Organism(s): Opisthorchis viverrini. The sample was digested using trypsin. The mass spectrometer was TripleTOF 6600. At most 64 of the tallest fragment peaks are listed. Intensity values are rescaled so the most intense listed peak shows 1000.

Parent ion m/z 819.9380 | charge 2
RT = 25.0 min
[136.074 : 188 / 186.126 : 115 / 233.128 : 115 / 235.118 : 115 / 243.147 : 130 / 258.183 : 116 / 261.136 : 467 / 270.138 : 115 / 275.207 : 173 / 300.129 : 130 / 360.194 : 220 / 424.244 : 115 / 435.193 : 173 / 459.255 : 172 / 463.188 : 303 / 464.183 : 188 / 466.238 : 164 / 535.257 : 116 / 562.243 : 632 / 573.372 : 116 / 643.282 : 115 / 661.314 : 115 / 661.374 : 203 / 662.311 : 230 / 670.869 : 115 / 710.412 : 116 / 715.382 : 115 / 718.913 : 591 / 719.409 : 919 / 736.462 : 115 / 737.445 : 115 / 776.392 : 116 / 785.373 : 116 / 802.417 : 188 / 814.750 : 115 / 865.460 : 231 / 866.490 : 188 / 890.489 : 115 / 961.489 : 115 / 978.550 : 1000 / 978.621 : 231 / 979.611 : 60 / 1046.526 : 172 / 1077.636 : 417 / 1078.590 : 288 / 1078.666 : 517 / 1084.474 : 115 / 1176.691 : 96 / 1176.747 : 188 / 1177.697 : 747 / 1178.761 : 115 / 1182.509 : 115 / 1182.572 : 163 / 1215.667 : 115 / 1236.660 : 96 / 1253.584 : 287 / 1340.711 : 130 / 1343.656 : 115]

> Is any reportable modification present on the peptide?
No reportable modification.

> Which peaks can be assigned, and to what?
y2 +KK: 275.207
y5 +QGL: 573.372
y6 +Y: 736.462
y7 +E: 865.460
y8 +I: 978.550
y9 +V: 1077.636
y10 +V: 1176.691
y12 2+ +PY: 718.913
b3 +SDP: 300.129
b4 +Y: 463.188
b5 +V: 562.243
b6 +V: 661.314
y2-NH3: 258.183
y6-NH3: 719.409
y7-H2O 2+: 424.244
y11-H2O 2+: 661.374
y12-NH3 2+: 710.412
a4: 435.193
internal-PYV: 360.194
internal-PYVV: 459.255
imm Y: 136.074
b4 isotope: 464.183

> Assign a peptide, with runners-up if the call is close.
SDPYVVIEYQGLKK, 0.99

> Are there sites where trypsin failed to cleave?
Number missed: 1, directly after K13.

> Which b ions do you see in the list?
b3, b4, b5 and b6.